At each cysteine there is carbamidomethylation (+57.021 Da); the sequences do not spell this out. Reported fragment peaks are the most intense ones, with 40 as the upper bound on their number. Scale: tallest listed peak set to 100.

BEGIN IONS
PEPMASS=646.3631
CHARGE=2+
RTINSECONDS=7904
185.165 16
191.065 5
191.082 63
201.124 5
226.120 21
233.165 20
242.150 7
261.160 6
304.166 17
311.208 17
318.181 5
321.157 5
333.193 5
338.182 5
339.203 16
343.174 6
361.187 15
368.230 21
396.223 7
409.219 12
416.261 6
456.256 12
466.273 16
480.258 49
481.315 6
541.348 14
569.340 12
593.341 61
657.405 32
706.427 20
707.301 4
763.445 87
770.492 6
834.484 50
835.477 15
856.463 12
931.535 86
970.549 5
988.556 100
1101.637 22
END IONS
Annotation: 988.556 y10+ | 763.445 y7+ | 931.535 y9+ | 191.082 b1+ | 593.341 y5+ | 834.484 y8+ | 480.258 y4+ | 1101.637 y11+ | 226.120 internal GPA | 706.427 y6+ | 304.166 b2+ | 466.273 y9++ | 339.203 internal IGPA | 361.187 b3+ | 409.219 y3+ | 242.150 internal AGL | 343.174 b3-H2O+ | 333.193 a3+ | 338.182 y2+ | 321.157 y2-NH3+
Sequence: (carb)-FIGPAGLLAAYR
Est. probability: 0.90
Mods: carbamylation on the N-terminus
Molecular formula: C61H94N16O15
Calculated mass: 1290.7085 Da
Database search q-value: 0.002
Neutral mass: 1290.712 Da

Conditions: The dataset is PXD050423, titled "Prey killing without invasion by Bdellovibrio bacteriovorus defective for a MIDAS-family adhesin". The sample: organism: Escherichia coli prey with Bdellovibrio bacteriovorus predator; strain: B. bacteriovorus HD100 Δbd0875 on E. coli S17-1; material: empty bdelloplasts enriched by Percoll gradient; genotype: predator deletion of bd0875 (MIDAS adhesin). Protein cleavage by trypsin. Instrument and fragmentation method: Q Exactive, HCD.